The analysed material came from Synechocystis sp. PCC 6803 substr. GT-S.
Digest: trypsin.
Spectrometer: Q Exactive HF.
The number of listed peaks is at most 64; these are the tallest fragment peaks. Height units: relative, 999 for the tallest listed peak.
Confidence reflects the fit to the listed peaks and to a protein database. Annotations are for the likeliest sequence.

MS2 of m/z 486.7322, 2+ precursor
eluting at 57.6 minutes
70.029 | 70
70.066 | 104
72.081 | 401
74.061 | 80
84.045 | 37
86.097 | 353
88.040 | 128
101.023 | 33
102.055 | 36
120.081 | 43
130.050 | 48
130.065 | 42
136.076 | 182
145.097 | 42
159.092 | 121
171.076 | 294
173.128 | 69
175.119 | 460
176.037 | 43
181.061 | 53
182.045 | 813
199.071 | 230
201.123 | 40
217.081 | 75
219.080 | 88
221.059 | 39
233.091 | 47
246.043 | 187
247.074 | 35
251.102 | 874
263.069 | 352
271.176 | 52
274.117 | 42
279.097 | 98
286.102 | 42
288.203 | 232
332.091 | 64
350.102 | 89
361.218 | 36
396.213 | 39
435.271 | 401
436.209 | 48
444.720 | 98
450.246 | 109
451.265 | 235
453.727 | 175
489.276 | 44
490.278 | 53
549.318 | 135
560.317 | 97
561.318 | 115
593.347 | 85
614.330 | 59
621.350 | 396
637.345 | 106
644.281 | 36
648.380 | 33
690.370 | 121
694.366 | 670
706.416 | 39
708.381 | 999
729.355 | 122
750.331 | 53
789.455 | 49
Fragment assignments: 175.119 = y1, 288.203 = y2, 451.265 = y3, 637.345 = y4, 694.366 = y5, 279.097 = b2, 271.176 = y2-NH3, 88.040 = a1, 251.102 = a2, 86.097 = immonium L/I, 136.076 = immonium Y, 159.092 = immonium W
Ranked matches: {"DYGWYLR": "99%"}
Precursor error: -0.3 ppm; Explained intensity: 34%; Bonds covered: 5 of 6; Taxon: Synechocystis sp.; Precursor neutral mass: 971.450 Da
Another precursor seems to contribute: DM(ox)SWFLR/2 at m/z 485.73, with 263.069 = b2, 350.102 = b3, 435.271 = y3, 621.350 = y4, 708.381 = y5